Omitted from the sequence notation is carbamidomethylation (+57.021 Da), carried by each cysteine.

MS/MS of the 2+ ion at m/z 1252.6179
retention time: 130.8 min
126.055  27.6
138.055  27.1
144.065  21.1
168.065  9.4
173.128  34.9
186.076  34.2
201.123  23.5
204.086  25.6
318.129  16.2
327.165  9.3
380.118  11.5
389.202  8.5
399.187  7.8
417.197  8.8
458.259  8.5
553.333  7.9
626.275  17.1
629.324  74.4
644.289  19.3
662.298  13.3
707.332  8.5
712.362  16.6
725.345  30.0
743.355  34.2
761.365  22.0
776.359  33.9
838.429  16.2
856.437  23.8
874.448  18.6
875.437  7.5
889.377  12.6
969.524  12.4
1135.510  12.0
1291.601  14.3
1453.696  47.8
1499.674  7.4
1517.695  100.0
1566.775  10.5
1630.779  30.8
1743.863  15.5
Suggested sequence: TTDVTGSVILPEGVEMVM[Oxidation]PGDNVK (fairly high, 90%)
PTMs: oxidation on M18 | Calculated monoisotopic mass: 2503.2186 Da | Share of listed intensity explained: 69% | From protein: Elongation factor Tu (tuf, B9L7I8) | Location: 340-363 | Observed mass: 2503.221 Da
Peak labels:
- internal VT-28, 173.128
- internal VT, 201.123
- b3, 318.129
- a4, 389.202
- b4-18, 399.187
- b4, 417.197
- y6, 629.324
- b7-18, 644.289
- b7, 662.298
- y7-64, 712.362
- b8-18, 743.355
- b8, 761.365
- y7, 776.359
- b9-18, 856.437
- b9, 874.448
- b10-18, 969.524
- y10, 1135.510
- y12, 1291.601
- y14-64, 1453.696
- y14-18, 1499.674
- y14, 1517.695
- y15-64, 1566.775
- y15, 1630.779
- y16, 1743.863

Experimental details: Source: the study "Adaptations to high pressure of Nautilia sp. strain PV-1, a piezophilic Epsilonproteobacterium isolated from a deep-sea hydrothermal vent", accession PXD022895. The sample is from Nautilia sp. PV-1. Sample details: strain: PV-1; material: cells; genome: NZ_CP026530. Enzyme used for proteolysis: trypsin. MS used: Q Exactive HF.